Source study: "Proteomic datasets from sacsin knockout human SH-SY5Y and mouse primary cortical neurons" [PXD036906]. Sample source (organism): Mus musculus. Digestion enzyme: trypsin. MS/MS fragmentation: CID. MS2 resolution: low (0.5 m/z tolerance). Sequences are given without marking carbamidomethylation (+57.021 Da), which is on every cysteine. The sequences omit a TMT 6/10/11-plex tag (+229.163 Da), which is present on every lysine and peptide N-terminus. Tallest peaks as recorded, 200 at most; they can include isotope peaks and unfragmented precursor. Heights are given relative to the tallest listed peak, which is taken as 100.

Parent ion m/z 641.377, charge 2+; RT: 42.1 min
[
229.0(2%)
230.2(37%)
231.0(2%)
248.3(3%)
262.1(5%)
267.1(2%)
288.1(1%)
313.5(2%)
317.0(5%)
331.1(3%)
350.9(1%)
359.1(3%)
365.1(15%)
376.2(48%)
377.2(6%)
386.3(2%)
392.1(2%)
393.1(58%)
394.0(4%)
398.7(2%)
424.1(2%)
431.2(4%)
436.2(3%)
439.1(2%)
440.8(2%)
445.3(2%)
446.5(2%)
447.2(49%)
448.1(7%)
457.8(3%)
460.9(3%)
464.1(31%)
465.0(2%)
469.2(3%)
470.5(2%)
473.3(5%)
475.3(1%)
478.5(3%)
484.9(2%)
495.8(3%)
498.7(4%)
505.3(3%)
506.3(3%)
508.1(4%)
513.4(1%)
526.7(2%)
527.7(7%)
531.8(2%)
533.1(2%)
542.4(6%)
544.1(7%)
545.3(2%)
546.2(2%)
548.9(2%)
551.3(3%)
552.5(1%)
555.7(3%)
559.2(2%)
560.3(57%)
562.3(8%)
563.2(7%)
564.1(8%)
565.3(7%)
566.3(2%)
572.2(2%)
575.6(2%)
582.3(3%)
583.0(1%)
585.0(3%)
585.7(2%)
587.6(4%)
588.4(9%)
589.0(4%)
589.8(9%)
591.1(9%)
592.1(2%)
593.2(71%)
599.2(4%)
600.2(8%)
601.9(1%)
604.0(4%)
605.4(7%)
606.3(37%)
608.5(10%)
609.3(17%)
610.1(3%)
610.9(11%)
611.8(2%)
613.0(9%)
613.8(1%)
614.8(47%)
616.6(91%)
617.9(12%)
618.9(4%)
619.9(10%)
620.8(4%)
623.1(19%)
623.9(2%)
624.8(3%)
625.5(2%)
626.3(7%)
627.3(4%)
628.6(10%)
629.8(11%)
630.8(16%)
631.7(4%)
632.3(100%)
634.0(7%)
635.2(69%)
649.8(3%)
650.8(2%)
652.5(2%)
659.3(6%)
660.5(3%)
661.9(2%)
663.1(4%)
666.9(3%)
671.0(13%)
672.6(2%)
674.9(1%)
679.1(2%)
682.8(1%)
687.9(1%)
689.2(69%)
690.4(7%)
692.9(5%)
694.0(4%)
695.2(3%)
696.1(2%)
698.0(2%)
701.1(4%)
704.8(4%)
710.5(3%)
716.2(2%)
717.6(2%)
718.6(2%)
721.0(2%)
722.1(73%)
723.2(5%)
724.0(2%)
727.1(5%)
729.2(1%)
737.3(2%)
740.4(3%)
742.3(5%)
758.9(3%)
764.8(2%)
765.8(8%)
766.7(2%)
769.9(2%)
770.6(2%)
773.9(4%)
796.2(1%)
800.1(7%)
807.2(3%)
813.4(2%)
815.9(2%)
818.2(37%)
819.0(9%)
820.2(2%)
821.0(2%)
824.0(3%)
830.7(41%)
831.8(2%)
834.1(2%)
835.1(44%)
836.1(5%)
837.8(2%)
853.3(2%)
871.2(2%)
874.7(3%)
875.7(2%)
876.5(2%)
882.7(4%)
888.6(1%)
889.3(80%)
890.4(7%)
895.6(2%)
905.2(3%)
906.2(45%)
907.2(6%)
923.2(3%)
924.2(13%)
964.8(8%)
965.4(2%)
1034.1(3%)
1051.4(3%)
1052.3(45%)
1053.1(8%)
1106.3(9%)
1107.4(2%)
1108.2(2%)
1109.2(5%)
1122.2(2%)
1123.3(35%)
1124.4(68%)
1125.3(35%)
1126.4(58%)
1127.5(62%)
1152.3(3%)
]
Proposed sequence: YAEELAK
Confidence in the match: almost certain
Mods: only the fixed ones
Monoisotopic mass: 1280.7382 Da
Explained intensity: 40%
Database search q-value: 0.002
Order not shown by the fragments: none
Marked peaks: {"365.1": "a1", "376.2": "y1", "377.2": "y1 13C", "393.1": "b1", "394.0": "b1 13C", "447.2": "y2", "448.1": "y2 13C", "464.1": "b2", "465.0": "b2 13C", "560.3": "y3", "593.2": "b3", "632.3": "prec-H2O++", "689.2": "y4", "690.4": "y4 13C", "722.1": "b4", "723.2": "b4 13C", "818.2": "y5", "819.0": "y5 13C", "835.1": "b5", "836.1": "b5 13C", "889.3": "y6", "890.4": "y6 13C", "906.2": "b6", "907.2": "b6 13C"}